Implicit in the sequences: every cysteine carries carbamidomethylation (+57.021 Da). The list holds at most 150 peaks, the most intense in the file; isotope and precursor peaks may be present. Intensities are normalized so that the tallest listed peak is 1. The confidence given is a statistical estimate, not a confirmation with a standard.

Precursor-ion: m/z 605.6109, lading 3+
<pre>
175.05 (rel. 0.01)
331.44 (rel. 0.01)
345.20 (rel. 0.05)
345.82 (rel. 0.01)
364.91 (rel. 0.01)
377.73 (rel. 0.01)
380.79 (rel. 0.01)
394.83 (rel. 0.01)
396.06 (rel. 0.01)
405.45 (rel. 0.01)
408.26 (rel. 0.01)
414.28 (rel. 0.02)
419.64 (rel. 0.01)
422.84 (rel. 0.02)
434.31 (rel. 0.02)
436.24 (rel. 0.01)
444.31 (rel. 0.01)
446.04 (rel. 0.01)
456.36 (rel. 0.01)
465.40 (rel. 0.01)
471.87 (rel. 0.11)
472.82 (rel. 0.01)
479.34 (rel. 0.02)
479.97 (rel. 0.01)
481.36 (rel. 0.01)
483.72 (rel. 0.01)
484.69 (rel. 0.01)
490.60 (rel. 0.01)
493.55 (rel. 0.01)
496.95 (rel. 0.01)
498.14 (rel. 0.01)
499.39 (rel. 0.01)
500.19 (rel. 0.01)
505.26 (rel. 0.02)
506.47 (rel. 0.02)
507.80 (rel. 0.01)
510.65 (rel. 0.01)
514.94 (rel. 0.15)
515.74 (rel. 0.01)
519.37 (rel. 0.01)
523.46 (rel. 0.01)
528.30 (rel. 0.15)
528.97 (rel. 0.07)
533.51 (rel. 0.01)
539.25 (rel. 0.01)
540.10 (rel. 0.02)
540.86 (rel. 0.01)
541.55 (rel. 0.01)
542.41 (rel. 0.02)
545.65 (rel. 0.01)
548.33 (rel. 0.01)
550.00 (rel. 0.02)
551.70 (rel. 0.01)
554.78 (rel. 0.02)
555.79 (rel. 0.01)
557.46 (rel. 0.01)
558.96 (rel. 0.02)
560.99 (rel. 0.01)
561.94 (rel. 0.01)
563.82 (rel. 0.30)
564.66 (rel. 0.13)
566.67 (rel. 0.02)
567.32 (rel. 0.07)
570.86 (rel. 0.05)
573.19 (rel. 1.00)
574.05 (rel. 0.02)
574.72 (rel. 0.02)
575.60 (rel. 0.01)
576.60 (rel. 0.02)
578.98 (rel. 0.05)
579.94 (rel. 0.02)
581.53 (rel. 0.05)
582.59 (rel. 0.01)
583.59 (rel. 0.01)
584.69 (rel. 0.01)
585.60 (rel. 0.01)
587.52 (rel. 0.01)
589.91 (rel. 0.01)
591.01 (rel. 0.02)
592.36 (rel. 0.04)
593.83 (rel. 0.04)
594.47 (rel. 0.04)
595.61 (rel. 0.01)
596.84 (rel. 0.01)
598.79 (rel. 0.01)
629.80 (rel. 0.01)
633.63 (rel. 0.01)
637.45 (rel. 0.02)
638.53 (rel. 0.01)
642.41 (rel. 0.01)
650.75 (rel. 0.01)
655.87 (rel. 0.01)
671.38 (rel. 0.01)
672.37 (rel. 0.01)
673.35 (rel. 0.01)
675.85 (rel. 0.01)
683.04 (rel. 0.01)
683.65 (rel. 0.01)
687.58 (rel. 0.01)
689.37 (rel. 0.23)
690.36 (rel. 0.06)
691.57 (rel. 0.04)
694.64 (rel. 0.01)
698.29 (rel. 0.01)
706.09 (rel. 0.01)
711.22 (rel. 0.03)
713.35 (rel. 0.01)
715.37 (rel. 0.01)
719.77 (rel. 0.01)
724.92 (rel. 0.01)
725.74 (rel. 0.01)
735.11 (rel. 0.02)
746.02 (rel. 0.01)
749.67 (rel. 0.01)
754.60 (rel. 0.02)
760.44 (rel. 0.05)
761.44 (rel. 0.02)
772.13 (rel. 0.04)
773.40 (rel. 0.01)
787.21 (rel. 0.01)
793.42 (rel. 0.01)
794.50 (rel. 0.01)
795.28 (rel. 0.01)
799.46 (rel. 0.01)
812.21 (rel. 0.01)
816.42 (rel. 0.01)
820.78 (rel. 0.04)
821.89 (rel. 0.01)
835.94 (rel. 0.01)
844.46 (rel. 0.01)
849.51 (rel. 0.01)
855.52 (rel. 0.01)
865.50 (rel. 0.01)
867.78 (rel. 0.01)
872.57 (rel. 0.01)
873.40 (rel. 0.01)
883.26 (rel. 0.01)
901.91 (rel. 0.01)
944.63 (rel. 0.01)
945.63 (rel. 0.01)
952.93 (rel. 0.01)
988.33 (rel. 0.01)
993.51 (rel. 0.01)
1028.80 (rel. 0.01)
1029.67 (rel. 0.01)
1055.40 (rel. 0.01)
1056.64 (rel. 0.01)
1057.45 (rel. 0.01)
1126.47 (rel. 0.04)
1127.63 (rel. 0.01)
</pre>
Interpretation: ARS[Phospho]FERDIAPSAGSDR (prob. 99%)
Mods: phosphorylation on S3 | Theoretical neutral mass: 1813.8108 Da | Precursor error: +0.0 ppm | Intensity explained: 53%
Fragment assignments: {"345.20": "y7(2+)", "422.84": "b7-H3PO4(2+)", "434.31": "y4", "471.87": "b7(2+)", "505.26": "y5", "514.94": "b9-H3PO4(2+)", "528.30": "b8(2+)", "573.19": "parent-H3PO4(3+)", "592.36": "y6", "637.45": "y12(2+)", "689.37": "y7", "690.36": "y7 M+1", "760.44": "y8", "761.44": "y8 M+1", "772.13": "b15-H3PO4(2+)", "820.78": "b15(2+)", "1126.47": "b9", "1127.63": "b9 M+1"}

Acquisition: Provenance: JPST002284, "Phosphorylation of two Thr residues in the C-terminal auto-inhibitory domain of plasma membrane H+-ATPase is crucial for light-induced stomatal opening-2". The sample is from Arabidopsis thaliana. Recorded for this sample: material: guard cell protoplasts; extract: phosphopeptide enrichment (HAMMOC titania). The digesting enzyme was trypsin. The mass spectrometer used for acquisition was LTQ Orbitrap. Fragment tolerance: 0.5 m/z.